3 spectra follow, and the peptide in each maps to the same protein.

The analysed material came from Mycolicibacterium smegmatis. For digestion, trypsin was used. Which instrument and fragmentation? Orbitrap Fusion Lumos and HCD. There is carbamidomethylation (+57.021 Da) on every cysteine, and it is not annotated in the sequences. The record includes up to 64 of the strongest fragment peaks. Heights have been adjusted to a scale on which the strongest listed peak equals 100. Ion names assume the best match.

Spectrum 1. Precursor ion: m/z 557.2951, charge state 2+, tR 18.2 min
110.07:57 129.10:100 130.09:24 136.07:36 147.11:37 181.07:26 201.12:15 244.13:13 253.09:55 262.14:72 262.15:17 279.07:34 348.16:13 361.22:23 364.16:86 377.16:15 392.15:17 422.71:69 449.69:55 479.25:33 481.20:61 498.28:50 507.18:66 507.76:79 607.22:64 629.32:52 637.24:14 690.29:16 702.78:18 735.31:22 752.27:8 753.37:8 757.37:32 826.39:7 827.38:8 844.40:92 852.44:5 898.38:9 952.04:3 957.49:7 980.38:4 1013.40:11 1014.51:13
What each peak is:
y2	262.15
y3	361.22
y4	498.28
y5	629.32
y6	757.37
y7	844.40
y7^2	422.71
y8	957.49
y8^2	479.25
y9	1014.51
y9^2	507.76
b7	753.37
b8	852.44
y7-H2O	826.39
y7-NH3	827.38
a2	129.10
IS internal	201.12
imm(H)	110.07
Sequences that fit:
* VGISQMHVSR	99%

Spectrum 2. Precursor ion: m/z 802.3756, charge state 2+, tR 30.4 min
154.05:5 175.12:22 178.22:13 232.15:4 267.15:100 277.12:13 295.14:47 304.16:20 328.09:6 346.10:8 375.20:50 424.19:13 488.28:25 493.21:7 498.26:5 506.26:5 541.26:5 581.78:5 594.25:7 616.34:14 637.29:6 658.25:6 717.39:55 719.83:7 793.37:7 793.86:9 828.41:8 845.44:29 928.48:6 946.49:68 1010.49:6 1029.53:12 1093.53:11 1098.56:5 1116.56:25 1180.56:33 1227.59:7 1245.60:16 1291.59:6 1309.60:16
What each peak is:
y1	175.12
y2	304.16
y3	375.20
y4	488.28
y5	616.34
y6	717.39
y7	845.44
y8	946.49
y9	1093.53
y10	1180.56
y11	1309.60
b2	295.14
b3	424.19
b5	658.25
y7-NH3	828.41
y8-H2O	928.48
y9-CH4SO	1029.53
y10-CH4SO	1116.56
y10-H2O^2	581.78
y11-CH4SO	1245.60
y11-H2O	1291.59
y12-H2O^2	719.83
b4-H2O	493.21
b5-CH4SO	594.25
a2	267.15
parent-H2O^2	793.37
parent-NH3^2	793.86
FE internal	277.12
Sequences that fit:
* FFESM[Oxidation]TQTQIAER	99%

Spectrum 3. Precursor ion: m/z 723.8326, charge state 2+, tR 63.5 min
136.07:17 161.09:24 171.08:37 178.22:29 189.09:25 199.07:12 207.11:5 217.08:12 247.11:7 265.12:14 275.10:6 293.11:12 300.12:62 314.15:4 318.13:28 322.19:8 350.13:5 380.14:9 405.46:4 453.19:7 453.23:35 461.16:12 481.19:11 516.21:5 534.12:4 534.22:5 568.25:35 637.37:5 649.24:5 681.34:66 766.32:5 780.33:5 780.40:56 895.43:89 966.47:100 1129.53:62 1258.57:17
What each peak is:
y2	322.19
y3	453.23
y4	568.25
y5	681.34
y6	780.40
y7	895.43
y8	966.47
y9	1129.53
y10	1258.57
b2	189.09
b3	318.13
b4	481.19
b7	766.32
b2-H2O	171.08
b3-H2O	300.12
b5-H2O	534.22
b6-H2O	649.24
a2	161.09
a4	453.19
SE-H2O internal	199.07
SE internal	217.08
EY-CO internal	265.12
EY-H2O internal	275.10
EY internal	293.11
YAD internal	350.13
SEY internal	380.14
imm(Y)	136.07
Sequences that fit:
* TSEYADVLDMFR	99%

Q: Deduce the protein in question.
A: RNA polymerase sigma-F factor (MSMEG_1804, A0QTD8).

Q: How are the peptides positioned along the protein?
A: TSEYADVLDMFR (2-13), FFESMTQTQIAER (214-226), VGISQMHVSR (227-236).

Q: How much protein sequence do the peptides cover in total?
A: Coverage 14% (35/250 residues).